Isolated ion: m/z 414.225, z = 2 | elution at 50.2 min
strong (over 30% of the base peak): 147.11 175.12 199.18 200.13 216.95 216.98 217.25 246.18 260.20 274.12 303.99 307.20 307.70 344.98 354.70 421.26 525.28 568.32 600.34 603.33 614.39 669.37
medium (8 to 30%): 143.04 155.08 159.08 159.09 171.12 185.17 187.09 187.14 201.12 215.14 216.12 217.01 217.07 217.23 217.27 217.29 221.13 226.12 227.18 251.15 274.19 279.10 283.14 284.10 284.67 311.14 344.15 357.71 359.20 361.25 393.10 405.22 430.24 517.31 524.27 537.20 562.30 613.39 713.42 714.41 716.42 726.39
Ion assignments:
m/z 175.12: y1
m/z 274.19: y2
m/z 421.26: y3
m/z 568.32: y4
m/z 284.67: y4^2
m/z 669.37: y5
m/z 726.39: y6
m/z 159.08: b2
m/z 354.70: y6-H2O^2
m/z 405.22: parent-H2O^2
Peptide call: TGTFFVR (99%)
Modified residues: none; Elemental formula: C39H58N10O10; Monoisotopic mass: 826.4337 Da; Order taken from the database: none

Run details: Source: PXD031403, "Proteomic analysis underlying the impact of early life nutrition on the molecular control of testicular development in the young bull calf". The origin of the sample is Bos taurus. Recorded for this sample: material: testes parenchyma. The enzyme used for digestion was trypsin. Instrument: Q Exactive (fragmentation by HCD).